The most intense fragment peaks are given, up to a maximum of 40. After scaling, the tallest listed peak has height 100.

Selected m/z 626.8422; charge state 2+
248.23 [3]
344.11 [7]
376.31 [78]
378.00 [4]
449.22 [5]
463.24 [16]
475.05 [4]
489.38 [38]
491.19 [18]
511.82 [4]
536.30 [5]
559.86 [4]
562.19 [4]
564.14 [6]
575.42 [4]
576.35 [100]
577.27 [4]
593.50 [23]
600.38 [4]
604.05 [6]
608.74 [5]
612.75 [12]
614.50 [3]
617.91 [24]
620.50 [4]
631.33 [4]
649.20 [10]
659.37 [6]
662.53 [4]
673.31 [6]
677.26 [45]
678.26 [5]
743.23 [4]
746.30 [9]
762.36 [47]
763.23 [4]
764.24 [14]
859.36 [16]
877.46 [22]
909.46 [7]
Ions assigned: 376.31 = y1 | 489.38 = y2 | 576.35 = y3 | 762.36 = y4 | 909.46 = y5 | 344.11 = b3 | 491.19 = b4 | 677.26 = b5 | 764.24 = b6 | 877.46 = b7 | 659.37 = b5-H2O | 746.30 = b6-H2O | 859.36 = b7-H2O | 463.24 = a4 | 649.20 = a5 | 617.91 = parent-H2O^2+ | 577.27 = y3 13C | 678.26 = b5 13C | 763.23 = y4 13C
Peptide call: LDDFWSLK[+229.1629] (0.99)
PTMs: a TMT 6/10/11-plex tag on K8
Chemical formula: C57[13C]4H90N11[15N]O16
Matched intensity: 80%
Cleavages seen: 5 of 7
Residues whose order the peaks leave open: L1-D3

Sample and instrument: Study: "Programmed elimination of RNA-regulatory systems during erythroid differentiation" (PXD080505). The study's record names Homo sapiens and Mus musculus. Proteins were proteolysed with trypsin. Spectra were acquired by CID fragmentation. Fragment tolerance: 0.5 m/z.